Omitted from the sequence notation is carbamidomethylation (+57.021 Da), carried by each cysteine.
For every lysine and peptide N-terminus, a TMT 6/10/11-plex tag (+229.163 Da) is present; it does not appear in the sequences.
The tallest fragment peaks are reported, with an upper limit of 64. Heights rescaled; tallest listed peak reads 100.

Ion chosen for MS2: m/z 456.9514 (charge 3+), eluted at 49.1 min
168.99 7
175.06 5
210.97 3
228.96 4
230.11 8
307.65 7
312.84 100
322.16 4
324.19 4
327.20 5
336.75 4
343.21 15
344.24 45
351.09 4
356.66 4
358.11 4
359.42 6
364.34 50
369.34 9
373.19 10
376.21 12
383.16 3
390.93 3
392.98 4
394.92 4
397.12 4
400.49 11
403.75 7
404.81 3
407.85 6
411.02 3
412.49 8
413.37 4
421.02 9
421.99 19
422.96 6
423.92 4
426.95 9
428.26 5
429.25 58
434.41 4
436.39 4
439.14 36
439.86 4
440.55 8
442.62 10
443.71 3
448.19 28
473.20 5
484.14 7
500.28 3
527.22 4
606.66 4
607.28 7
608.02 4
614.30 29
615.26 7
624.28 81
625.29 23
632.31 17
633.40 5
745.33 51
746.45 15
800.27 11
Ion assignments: 175.06: y1 +R, 624.28: y6, 312.84: y6(2+), 369.34: y7(2+) +L, 632.31: b4, 745.33: b5 +L, 373.19: b5(2+), 421.99: b6(2+) +P, 614.30: b4-18, 364.34: b5-18(2+), 448.19: b7-18(2+), 615.26: b4-18 iso1, 625.29: y6 iso1, 633.40: b4 iso1, 746.45: b5 iso1
Proposed sequence: TTLSLPAPAIR (secure, 99%)
Modifications: only the fixed ones | Calculated mass: 1367.8339 Da | Explained intensity: 53% | Bond coverage: 4 of 10 | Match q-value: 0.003 | Protein match: Phospholipid phosphatase 3 (PLPP3, O14495) | Position in protein: 282-292 | Precursor neutral mass: 1367.832 Da | Residues whose order the peaks leave open: T1-S4, A7-I10

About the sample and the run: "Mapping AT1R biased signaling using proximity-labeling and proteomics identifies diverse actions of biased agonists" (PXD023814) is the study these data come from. Source organism: Homo sapiens. The sample: material: cells (streptavidin-enriched proximity-labeled proteins); genotype: doxycycline-inducible AT1R-APEX overexpression; extract: biotin-streptavidin enrichment; method: TMT multiplexed labeling, Orbitrap. Proteins were subjected to digestion with trypsin. Acquired with CID fragmentation. Fragment m/z values are accurate only to about 0.5.